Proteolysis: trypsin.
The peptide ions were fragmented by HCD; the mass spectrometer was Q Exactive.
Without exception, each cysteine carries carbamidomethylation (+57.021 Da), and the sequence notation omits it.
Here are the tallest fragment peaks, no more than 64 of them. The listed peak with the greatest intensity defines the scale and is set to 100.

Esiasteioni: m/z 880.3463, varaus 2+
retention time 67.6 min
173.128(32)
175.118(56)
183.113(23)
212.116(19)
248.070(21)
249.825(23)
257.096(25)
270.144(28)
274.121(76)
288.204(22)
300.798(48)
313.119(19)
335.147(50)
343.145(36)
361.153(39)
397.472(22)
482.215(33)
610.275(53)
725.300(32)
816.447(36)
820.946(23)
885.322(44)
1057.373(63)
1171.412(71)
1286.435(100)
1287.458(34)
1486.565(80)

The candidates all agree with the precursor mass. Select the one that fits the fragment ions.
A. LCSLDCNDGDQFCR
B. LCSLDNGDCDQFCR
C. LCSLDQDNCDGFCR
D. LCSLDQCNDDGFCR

B; LCSLDNGDCDQFCR.

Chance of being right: 0.99
What each peak is: 1286.435 [y10], 1486.565 [y12], 274.121 [b2], 1171.412 [y9], 1057.373 [y8], 175.118 [y1], 610.275 [y4], 335.147 [y2], 885.322 [y6], 361.153 [b3], 343.145 [b3-H2O], 482.215 [y3], 725.300 [y5], 248.070 [int CS]